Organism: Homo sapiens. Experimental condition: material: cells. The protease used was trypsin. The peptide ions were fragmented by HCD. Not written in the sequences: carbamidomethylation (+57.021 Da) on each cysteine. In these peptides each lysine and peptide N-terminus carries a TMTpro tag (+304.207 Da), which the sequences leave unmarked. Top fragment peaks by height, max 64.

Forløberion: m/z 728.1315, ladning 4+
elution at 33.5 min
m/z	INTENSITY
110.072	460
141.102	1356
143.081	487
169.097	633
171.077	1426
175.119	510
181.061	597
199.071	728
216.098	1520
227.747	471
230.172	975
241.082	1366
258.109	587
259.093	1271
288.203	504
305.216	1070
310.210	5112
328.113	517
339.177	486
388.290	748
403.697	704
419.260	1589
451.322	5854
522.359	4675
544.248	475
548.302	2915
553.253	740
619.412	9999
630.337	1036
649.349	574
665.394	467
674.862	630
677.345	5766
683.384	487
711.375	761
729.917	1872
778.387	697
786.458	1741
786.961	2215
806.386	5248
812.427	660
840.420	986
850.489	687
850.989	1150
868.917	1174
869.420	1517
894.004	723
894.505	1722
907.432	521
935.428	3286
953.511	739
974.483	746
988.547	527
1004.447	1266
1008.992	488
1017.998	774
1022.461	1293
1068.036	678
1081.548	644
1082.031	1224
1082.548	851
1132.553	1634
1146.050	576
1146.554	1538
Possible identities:
* NEEEESTSQIERPLSQEPAK (prob. 99%)
Mods: only the fixed ones | Elemental formula: C110[13C]14H203N29[15N]4O46 | Monoisotopic mass: 2908.4911 Da | Mass error: +2.0 ppm | Intensity explained: 75% | Source protein: RNA-binding protein 34 (RBM34, P42696) | Position in protein: 85-104 | Organism: Homo sapiens | Observed mass: 2908.497 Da
Marked peaks: int. PA-28 = 141.102, int. PA = 169.097, int. SQ = 216.098, int. EE-18 = 241.082, int. QE = 258.109, int. EE = 259.093, intact tag = 305.216, y3^2 = 310.210, b1 = 419.260, y1 = 451.322, y2 = 522.359, b2 = 548.302, y3 = 619.412, a3 = 649.349, y9^2 = 665.394, b3 = 677.345, y10^2 = 729.917, a4 = 778.387, y11^2 = 786.458, y11^2 isotope = 786.961, b4 = 806.386, y12^2 = 850.489, y12^2 isotope = 850.989, b12^2 = 868.917, b12^2 isotope = 869.420, y13^2 = 894.004, a5 = 907.432, b5 = 935.428, b6-18 = 1004.447, b15-17^2 = 1008.992, b6 = 1022.461, b17^2 = 1146.050, b17^2 isotope = 1146.554